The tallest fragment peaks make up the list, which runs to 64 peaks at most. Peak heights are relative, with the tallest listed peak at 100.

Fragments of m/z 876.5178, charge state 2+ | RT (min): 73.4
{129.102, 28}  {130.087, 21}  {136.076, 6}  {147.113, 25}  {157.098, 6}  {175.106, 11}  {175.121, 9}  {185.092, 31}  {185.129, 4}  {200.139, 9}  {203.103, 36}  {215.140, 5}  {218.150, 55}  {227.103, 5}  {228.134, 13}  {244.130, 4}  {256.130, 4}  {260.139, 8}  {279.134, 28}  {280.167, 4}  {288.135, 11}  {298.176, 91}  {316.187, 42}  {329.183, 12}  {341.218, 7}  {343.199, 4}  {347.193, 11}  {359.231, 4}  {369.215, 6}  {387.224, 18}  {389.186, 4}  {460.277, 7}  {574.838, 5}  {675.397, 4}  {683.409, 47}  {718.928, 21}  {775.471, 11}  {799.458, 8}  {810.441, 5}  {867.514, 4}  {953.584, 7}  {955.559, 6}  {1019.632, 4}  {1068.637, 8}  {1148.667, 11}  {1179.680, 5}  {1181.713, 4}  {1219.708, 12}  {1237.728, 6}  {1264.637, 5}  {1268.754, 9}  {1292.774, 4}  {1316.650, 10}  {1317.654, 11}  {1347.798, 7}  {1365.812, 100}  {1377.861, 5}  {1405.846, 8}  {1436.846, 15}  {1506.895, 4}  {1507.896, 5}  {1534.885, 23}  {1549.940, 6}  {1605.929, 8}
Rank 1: TTLAPSILRPEILEAK (confident)
Molecular formula: C79H138N20O24
Precursor error: +1.0 ppm
Intensity explained: 79%
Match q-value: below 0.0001
Species: Myxococcus xanthus
Precursor neutral mass: 1751.021 Da
Matched peaks: {"y1": 147.113, "y2": 218.150, "y3": 347.193, "y4": 460.277, "y7": 799.458, "y8": 955.559, "y9": 1068.637, "y11": 1268.754, "y12": 1365.812, "y12++": 683.409, "y13": 1436.846, "y13++": 718.928, "y14": 1549.940, "y14++": 775.471, "b2": 203.103, "b3": 316.187, "b4": 387.224, "b9": 953.584, "b11": 1179.680, "b13": 1405.846, "b14": 1534.885, "b15": 1605.929, "y1-H2O": 129.102, "y1-NH3": 130.087, "y2-H2O": 200.139, "y3-H2O": 329.183, "y12-H2O": 1347.798, "b2-H2O": 185.092, "b3-H2O": 298.176, "b4-H2O": 369.215, "a2": 175.106, "a4": 359.231, "a14": 1506.895, "parent-H2O++": 867.514, "int(LA)": 185.129, "int(TL)": 215.140, "int(PE)": 227.103, "int(APS)": 256.130, "a14 isotope": 1507.896}

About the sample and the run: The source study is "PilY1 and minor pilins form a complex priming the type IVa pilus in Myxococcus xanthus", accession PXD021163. Organism(s): Myxococcus xanthus DK 1622. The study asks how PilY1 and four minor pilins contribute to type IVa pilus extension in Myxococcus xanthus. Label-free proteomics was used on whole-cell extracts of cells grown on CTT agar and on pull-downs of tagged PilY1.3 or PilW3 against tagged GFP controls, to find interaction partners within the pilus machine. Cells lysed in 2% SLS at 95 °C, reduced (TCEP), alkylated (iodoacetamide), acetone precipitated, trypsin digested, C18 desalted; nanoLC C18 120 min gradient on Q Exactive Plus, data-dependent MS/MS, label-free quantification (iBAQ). Sample conditions: strain: DK1622 derivative. The proteins had been digested by trypsin.